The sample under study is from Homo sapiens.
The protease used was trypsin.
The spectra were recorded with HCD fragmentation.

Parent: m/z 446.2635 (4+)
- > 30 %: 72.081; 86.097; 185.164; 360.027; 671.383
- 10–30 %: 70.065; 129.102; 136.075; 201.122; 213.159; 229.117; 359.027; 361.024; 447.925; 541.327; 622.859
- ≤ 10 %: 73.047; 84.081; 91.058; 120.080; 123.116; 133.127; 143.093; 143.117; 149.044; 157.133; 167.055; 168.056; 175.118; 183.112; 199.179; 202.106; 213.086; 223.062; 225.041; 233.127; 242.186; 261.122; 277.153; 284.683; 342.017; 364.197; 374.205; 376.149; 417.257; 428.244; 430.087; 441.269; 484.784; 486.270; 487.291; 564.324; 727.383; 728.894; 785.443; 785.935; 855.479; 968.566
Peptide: LVLDPYLLKYFNKR
Match confidence: 99%
Formula: C87H136N20O20; Monoisotopic mass: 1781.0240 Da; Mass error: +0.5 ppm; Protein match: Small ribosomal subunit protein uS17m (MRPS17, Q9Y2R5); Location: 33-46; Taxon: Homo sapiens; Observed mass: 1781.025 Da
Peaks accounted for:
m/z 175.118: y1
m/z 417.257: y3
m/z 564.324: y4
m/z 727.383: y5
m/z 364.197: y5^2
m/z 855.479: y6
m/z 428.244: y6^2
m/z 968.566: y7
m/z 484.784: y7^2
m/z 541.327: y8^2
m/z 622.859: y9^2
m/z 671.383: y10^2
m/z 447.925: y10^3
m/z 728.894: y11^2
m/z 486.270: y11^3
m/z 785.443: y12^2
m/z 213.159: b2
m/z 441.269: b4
m/z 185.164: a2
m/z 201.122: internal LD-28
m/z 213.086: internal DP
m/z 229.117: internal LD
m/z 233.127: internal PY-28
m/z 242.186: internal LK
m/z 261.122: internal PY
m/z 277.153: internal YL
m/z 374.205: internal PYL
m/z 376.149: internal DPY
m/z 487.291: internal PYLL
m/z 70.065: imm. P
m/z 72.081: imm. V
m/z 84.081: imm. K-17
m/z 86.097: imm. L/I
m/z 120.080: imm. F
m/z 136.075: imm. Y